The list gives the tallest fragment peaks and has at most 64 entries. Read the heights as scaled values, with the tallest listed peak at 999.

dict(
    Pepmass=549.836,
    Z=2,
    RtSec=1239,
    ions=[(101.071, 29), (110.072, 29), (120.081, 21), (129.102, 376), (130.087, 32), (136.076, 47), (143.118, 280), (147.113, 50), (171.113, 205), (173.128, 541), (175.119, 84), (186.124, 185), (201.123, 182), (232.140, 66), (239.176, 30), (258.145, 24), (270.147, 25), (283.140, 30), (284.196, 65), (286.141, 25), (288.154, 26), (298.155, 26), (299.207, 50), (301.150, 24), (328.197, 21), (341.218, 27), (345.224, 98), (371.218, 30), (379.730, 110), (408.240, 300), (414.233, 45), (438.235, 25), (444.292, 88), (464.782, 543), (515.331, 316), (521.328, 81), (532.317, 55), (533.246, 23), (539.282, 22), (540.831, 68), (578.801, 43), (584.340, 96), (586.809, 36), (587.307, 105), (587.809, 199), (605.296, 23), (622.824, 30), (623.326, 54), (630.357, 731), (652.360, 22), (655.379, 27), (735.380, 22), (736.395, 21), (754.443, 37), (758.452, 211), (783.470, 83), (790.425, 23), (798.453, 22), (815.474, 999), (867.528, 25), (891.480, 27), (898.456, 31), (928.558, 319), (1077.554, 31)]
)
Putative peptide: GLLGKDAVIGR
Certainty: high
PTMs: none
Elemental formula: C48H87N15O14
Theoretical neutral mass: 1097.6557 Da
Intensity explained: 69%
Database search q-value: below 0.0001
Protein match: Thiamine-phosphate synthase (thiE, B2UNA3)
Species: Akkermansia muciniphila
Observed mass: 1097.657 Da
Residues the ladder does not order: none
Labelled peaks: 143.118 a_2 | 171.113 b_2 | 175.119 y_1 | 186.124 internal-GK | 232.140 y_2 | 284.196 b_3 | 286.141 internal-DAV | 299.207 internal-LGK | 301.150 internal-GKD | 341.218 b_4 | 345.224 y_3 | 371.218 y_7-NH3++ | 379.730 y_7++ | 408.240 y_8++ | 414.233 internal-LGKD | 444.292 y_4 | 464.782 y_9++ | 515.331 y_5 | 521.328 y_10++ | 540.831 parent-H2O++ | 584.340 b_6 | 630.357 y_6 | 655.379 b_7 | 754.443 b_8 | 758.452 y_7 | 798.453 y_8-NH3 | 815.474 y_8 | 867.528 b_9 | 928.558 y_9

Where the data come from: Sample species: Akkermansia muciniphila ATCC BAA-835. Proteolysis: trypsin. The mass spectrometer used was Orbitrap Exploris 480, with HCD as the fragmentation method.